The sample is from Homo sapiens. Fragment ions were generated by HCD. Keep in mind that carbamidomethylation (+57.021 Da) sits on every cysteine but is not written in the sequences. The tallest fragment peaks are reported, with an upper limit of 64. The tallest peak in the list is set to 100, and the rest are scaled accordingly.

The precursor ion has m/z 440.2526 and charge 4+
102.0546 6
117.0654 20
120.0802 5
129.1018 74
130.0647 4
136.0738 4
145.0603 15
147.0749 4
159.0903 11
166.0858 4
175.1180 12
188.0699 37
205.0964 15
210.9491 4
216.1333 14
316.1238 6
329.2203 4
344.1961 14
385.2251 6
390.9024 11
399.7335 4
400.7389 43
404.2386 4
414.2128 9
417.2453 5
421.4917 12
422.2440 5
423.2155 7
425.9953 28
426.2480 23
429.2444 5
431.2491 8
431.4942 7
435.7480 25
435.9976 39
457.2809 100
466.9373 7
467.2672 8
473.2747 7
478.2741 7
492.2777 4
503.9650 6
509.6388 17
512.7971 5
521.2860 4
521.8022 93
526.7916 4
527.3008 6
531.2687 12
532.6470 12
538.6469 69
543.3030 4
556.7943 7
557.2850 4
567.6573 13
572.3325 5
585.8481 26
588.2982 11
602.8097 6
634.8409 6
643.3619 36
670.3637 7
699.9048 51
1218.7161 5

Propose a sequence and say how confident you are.
GSSKIDKELINRIER [99%]

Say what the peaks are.
175.12 = y1, 417.25 = y3, 344.20 = y5^2, 400.74 = y6^2, 457.28 = y7^2, 521.80 = y8^2, 585.85 = y9^2, 390.90 = y9^3, 643.36 = y10^2, 429.24 = y10^3, 699.90 = y11^2, 466.94 = y11^3, 509.64 = y12^3, 538.65 = y13^3, 404.24 = y13^4, 567.66 = y14^3, 426.00 = y14^4, 145.06 = b2, 473.27 = b5, 588.30 = b6, 423.22 = b8^2, 670.36 = y5-NH3, 512.80 = y8-H2O^2, 414.21 = b8-H2O^2, 527.30 = b10-H2O^2, 117.07 = a2, 435.75 = p-H2O^4, 436.00 = p-NH3^4, 216.13 = int(SK), 102.05 = imm E, 426.25 = y14^4 M+1, 467.27 = y11^3 M+1